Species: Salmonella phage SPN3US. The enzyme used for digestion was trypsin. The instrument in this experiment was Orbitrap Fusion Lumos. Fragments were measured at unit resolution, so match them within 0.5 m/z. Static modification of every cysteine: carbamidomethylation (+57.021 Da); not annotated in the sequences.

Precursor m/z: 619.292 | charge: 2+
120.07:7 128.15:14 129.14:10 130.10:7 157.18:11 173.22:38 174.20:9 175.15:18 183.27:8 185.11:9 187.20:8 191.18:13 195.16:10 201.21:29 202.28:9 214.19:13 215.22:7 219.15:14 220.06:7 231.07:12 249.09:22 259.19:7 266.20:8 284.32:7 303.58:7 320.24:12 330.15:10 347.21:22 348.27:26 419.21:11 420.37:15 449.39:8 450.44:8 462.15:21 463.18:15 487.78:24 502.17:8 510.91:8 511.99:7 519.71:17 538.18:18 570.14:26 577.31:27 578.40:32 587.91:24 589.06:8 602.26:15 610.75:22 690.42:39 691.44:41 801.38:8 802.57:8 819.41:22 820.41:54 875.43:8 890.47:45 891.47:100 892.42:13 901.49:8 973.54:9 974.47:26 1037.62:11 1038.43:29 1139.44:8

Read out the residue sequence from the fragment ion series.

The 2+ precursor ion, m/z 619.292, has neutral mass 1236.569 Da.

The y-ion series, read from the C-terminus, with a start of 19.018 (water plus a proton):
y1 175.15: +156.13 = R
y3 347.21: +172.06 = a gap that could be A + T, or D + G
y4 462.15: +114.94 = D
y5 577.31: +115.16 = D
y6 690.42: +113.11 = L/I
y7 819.41: +128.99 = E
y8 890.47: +71.06 = A
y9 1037.62: +147.15 = possibly F, or M(+15.99)
Step from the final y ion to the whole peptide (MH+): 199.96 = a gap that could be A + E, or L/I + S, or T + V

The b ladder begins at 1.007 (a proton) and is read from the N-terminus:
b2 201.21: +200.20 = a gap that could be A + E, or L/I + S, or T + V
b3 348.27: +147.06 = possibly F, or M(+15.99)
b4 419.21: +70.94 = A
b(n) 891.47: +472.26 = a gap that this step does not resolve
What is left from the last b ion to MH+ less water: 328.10 = a gap that this step does not resolve

That gives <200.20><147.06>AELDD<172.06>R; these steps do not settle the rest. Leu and Ile weigh the same, so both are written L.

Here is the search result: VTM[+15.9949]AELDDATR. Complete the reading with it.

VT accounts for the 200.20 gap (calc. 200.116).
M[+15.9949] accounts for the 147.06 gap (calc. 147.035).
AT accounts for the 172.06 gap (calc. 172.085).
The whole peptide comes to 1236.566 Da, against 1236.569 measured.

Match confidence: firm, 99%
Ion assignments:
ion	m/z
y1	175.15
y3	347.21
y4	462.15
y5	577.31
y6	690.42
y7	819.41
y8	890.47
y9	1037.62
b2	201.21
b3	348.27
b4	419.21
b8	891.47
y1-H2O	157.18
y2-NH3	259.19
y7-H2O	801.38
b3-H2O	330.15
a2	173.22
a3	320.24
b8 M+1	892.42